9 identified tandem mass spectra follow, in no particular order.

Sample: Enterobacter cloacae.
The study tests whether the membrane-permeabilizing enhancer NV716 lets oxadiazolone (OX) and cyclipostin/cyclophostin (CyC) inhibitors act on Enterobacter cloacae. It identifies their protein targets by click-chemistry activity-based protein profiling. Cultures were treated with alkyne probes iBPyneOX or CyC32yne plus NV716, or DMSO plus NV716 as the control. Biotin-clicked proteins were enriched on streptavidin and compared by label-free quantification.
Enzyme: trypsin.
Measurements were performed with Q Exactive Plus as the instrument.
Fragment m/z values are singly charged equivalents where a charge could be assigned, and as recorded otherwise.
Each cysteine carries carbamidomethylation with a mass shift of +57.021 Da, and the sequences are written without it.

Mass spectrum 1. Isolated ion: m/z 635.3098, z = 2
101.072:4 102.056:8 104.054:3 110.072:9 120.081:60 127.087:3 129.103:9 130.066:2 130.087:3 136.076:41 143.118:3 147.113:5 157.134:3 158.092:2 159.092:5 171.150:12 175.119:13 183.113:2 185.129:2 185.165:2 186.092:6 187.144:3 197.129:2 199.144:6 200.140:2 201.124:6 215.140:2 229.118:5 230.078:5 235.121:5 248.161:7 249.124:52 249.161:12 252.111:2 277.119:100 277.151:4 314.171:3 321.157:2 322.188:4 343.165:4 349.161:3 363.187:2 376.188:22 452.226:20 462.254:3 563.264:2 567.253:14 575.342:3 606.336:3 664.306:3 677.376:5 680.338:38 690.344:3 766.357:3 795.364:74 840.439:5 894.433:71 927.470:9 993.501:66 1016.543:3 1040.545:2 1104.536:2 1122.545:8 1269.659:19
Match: FEVVDIDNYR
ID confidence: 99%
Alternative assignments: none
Formula: C57H84N14O19 | Precursor error: +1.0 ppm | Precursor neutral mass: 1268.605 Da
Peak labels: 102.056 [imm E], 120.081 [imm F], 136.076 [imm Y], 158.092 [y1-NH3], 171.150 [internal VV-CO], 175.119 [y1], 199.144 [internal VV], 201.124 [internal EV-CO], 229.118 [internal EV], 230.078 [internal DN], 249.124 [a2], 277.119 [b2], 314.171 [internal VVD], 321.157 [y2-NH3], 343.165 [internal IDN], 376.188 [b3], 452.226 [y3], 567.253 [y4], 680.338 [y5], 795.364 [y6], 894.433 [y7], 993.501 [y8], 1104.536 [y9-H2O], 1122.545 [y9]

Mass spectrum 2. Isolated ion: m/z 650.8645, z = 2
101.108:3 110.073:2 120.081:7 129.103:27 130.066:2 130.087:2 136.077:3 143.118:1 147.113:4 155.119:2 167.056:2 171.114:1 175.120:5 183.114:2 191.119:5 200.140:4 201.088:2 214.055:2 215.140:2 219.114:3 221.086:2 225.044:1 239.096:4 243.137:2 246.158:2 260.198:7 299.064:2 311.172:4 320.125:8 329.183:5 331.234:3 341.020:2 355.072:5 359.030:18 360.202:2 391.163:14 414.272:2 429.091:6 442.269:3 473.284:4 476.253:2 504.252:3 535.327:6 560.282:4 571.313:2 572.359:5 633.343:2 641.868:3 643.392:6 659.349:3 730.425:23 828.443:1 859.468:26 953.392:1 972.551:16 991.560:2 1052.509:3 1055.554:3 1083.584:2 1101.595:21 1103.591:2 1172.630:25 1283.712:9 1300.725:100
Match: KAELESAVLNAR
ID confidence: 99%
Alternative assignments: none
Formula: C55H97N17O19 | Precursor error: -0.2 ppm | From protein: Phenylalanine--tRNA ligase alpha subunit (pheS, A0A7H8UI99) | Species: Enterobacter cloacae | Precursor neutral mass: 1299.714 Da
Peak labels: 101.108 [a1], 175.120 [y1], 183.114 [b2-NH3], 200.140 [b2], 246.158 [y2], 311.172 [b3-H2O], 329.183 [b3], 360.202 [y3], 414.272 [a4], 442.269 [b4], 473.284 [y4], 571.313 [b5], 572.359 [y5], 641.868 [p-H2O^2], 643.392 [y6], 730.425 [y7], 828.443 [b8], 859.468 [y8], 972.551 [y9], 1083.584 [y10-H2O], 1101.595 [y10], 1172.630 [y11], 1300.725 [p]

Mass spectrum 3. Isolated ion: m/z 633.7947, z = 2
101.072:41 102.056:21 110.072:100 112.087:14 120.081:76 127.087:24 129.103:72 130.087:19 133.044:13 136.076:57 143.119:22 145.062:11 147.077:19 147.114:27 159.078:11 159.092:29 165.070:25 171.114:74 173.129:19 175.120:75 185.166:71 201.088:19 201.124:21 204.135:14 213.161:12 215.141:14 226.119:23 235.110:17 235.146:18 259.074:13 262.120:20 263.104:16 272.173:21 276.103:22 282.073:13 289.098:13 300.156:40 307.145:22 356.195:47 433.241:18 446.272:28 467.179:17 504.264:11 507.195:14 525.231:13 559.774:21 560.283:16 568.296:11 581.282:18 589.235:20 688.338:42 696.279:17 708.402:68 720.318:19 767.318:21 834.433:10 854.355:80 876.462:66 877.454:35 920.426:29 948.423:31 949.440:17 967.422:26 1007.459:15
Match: M[+15.9949]QDPQFAGQTK
ID confidence: 90%
Alternative assignments: none
Formula: C53H83N15O19S | Precursor error: +3.0 ppm | Precursor neutral mass: 1265.575 Da
Peak labels: 101.072 [imm Q], 120.081 [imm F], 129.103 [y1-H2O], 130.087 [y1-NH3], 147.114 [y1], 259.074 [b2-NH3], 276.103 [b2], 433.241 [y4], 560.283 [y10^2], 876.462 [y8]

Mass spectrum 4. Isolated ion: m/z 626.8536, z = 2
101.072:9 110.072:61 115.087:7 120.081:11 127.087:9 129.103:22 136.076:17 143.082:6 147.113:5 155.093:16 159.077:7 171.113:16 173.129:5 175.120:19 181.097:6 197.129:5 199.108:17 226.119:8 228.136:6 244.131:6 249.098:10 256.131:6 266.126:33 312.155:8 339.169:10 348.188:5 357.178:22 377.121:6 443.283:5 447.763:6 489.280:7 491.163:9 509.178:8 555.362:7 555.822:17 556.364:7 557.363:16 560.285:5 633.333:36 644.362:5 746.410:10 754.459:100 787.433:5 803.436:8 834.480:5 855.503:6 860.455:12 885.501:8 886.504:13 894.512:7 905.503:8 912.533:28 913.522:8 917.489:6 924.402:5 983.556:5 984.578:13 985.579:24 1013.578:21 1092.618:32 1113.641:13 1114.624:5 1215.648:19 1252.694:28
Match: AAPTGTPVLVNGR
ID confidence: 99%
Alternative assignments: none
Formula: C54H93N17O17 | Precursor error: -0.7 ppm | Precursor neutral mass: 1251.693 Da
Peak labels: 115.087 [a2], 143.082 [b2], 175.120 [y1], 256.131 [internal PTG], 357.178 [internal PTGT], 447.763 [y9-H2O^2], 555.822 [y11^2], 754.459 [y7], 855.503 [y8], 894.512 [y9-H2O], 912.533 [y9], 1013.578 [y10], 1092.618 [y11-H2O]

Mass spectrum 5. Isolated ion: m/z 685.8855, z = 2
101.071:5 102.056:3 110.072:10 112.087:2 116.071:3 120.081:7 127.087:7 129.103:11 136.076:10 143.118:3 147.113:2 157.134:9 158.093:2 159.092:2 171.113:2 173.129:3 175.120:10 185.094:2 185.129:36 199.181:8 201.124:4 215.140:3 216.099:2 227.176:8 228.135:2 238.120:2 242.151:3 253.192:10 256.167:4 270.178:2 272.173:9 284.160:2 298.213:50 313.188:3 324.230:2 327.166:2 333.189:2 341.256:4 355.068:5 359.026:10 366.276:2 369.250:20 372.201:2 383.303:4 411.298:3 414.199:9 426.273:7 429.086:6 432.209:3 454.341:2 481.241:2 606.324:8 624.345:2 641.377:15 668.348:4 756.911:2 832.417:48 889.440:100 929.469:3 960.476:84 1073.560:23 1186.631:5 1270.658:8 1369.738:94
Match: IALLAGPESSVSAR
ID confidence: 99%
Alternative assignments: none
Formula: C59H103N17O20 | Precursor error: -0.1 ppm | Precursor neutral mass: 1369.756 Da
Peak labels: 102.056 [imm E], 112.087 [imm R-NH3], 157.134 [a2], 158.093 [y1-NH3], 175.120 [y1], 185.129 [b2], 199.181 [internal LL-CO], 227.176 [internal LL], 242.151 [internal LAG], 298.213 [b3], 333.189 [y3], 369.250 [internal ALLA], 383.303 [a4], 411.298 [b4], 606.324 [y6], 832.417 [y8], 889.440 [y9], 960.476 [y10], 1073.560 [y11]

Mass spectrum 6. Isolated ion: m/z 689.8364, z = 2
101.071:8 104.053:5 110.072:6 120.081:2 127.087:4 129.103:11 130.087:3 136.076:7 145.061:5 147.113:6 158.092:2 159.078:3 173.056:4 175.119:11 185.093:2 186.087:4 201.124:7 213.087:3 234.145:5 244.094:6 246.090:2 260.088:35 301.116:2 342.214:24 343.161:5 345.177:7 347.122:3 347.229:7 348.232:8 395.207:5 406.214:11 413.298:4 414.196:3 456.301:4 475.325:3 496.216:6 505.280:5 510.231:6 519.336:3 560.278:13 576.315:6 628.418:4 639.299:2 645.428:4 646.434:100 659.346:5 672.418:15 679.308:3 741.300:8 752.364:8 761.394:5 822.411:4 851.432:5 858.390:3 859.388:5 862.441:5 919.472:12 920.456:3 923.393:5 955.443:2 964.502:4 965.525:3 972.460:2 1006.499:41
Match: SGDISGTNAAVCVK
ID confidence: 99%
Alternative assignments: none
Formula: C55H95N17O22S | Precursor error: +1.8 ppm | From protein: Uncharacterized protein (HWQ14_14695, A0A7H8UFX9) | Species: Enterobacter cloacae | Precursor neutral mass: 1377.658 Da
Peak labels: 129.103 [y1-H2O], 130.087 [y1-NH3], 145.061 [b2], 147.113 [y1], 260.088 [b3], 406.214 [y3], 505.280 [y4], 576.315 [y5], 761.394 [y7], 862.441 [y8], 919.472 [y9], 955.443 [b11-H2O], 1006.499 [y10]

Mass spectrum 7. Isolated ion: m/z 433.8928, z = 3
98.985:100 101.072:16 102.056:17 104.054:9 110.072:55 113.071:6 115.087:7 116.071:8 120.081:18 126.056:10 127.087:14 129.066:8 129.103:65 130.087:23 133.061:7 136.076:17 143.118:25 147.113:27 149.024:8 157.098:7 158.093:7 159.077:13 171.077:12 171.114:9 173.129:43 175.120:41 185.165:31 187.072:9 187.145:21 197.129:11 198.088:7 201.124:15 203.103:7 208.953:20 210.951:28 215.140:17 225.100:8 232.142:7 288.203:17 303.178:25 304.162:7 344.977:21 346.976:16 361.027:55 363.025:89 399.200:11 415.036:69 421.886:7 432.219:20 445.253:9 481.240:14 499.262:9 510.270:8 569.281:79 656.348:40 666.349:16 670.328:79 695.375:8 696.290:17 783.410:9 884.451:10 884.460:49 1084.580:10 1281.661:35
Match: QSSLTLTHEQR
ID confidence: 99%
Alternative assignments: none
Formula: C53H90N18O20 | Precursor error: -1.0 ppm | Precursor neutral mass: 1298.657 Da
Peak labels: 101.072 [a1], 102.056 [imm E], 110.072 [imm H], 158.093 [y1-NH3], 175.120 [y1], 198.088 [b2-H2O], 303.178 [y2], 432.219 [y3], 481.240 [internal LTHE], 569.281 [y4], 670.328 [y5], 783.410 [y6], 884.460 [y7], 1084.580 [y9]

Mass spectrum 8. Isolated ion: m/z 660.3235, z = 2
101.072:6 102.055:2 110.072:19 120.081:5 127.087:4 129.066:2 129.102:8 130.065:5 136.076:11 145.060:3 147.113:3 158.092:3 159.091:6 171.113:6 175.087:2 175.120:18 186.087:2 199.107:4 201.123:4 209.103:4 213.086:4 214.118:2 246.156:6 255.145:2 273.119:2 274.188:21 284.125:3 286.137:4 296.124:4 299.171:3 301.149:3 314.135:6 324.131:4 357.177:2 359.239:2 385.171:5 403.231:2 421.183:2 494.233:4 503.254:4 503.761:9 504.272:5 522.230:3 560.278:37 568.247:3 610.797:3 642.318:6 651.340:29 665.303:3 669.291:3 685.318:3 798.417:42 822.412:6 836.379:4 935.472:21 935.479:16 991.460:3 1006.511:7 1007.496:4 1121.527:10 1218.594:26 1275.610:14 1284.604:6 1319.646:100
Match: TPDAHFFTEVR
ID confidence: 99%
Alternative assignments: none
Formula: C60H86N16O18 | Precursor error: +1.4 ppm | Precursor neutral mass: 1318.632 Da
Peak labels: 102.055 [imm E], 110.072 [imm H], 120.081 [imm F], 158.092 [y1-NH3], 171.113 [a2], 175.120 [y1], 199.107 [b2], 209.103 [internal AH], 213.086 [internal PD], 274.188 [y2], 284.125 [internal PDA], 286.137 [a3], 296.124 [b3-H2O], 314.135 [b3], 324.131 [internal DAH], 357.177 [a4], 385.171 [b4], 403.231 [y3], 421.183 [internal PDAH], 494.233 [a5], 503.761 [y8^2], 504.272 [y4], 522.230 [b5], 568.247 [internal PDAHF], 651.340 [y5], 669.291 [b6], 798.417 [y6], 935.472 [y7], 1006.511 [y8], 1121.527 [y9], 1218.594 [y10], 1319.646 [p]

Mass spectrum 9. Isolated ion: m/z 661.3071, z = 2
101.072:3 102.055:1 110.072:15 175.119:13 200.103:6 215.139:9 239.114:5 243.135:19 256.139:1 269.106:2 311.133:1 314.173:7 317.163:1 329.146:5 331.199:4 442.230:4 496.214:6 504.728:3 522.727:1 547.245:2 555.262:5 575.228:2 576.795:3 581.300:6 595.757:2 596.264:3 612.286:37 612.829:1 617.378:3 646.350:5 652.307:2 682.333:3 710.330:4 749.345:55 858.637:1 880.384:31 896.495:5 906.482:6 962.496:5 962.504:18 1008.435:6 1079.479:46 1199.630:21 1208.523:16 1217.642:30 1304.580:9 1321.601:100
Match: IEAQMHGGGHER
ID confidence: 99%
Alternative assignments: none
Formula: C53H84N20O18S | Precursor error: +0.2 ppm | From protein: Cysteine desulfurase IscS (iscS, A0AA42QW76) | Species: Enterobacter cloacae | Precursor neutral mass: 1320.600 Da
Peak labels: 101.072 [imm Q], 102.055 [imm E], 110.072 [imm H], 175.119 [y1], 200.103 [internal AQ], 215.139 [a2], 243.135 [b2], 269.106 [internal MH], 311.133 [internal EAQ-H2O], 314.173 [b3], 329.146 [internal EAQ], 442.230 [b4], 496.214 [y9-NH3^2], 504.728 [y9^2], 555.262 [y5], 595.757 [y11-H2O^2], 596.264 [y11-H2O^2+i], 612.286 [y6], 652.307 [p-H2O^2], 682.333 [a6], 710.330 [b6], 749.345 [y7], 880.384 [y8], 1008.435 [y9], 1079.479 [y10], 1208.523 [y11], 1321.601 [p]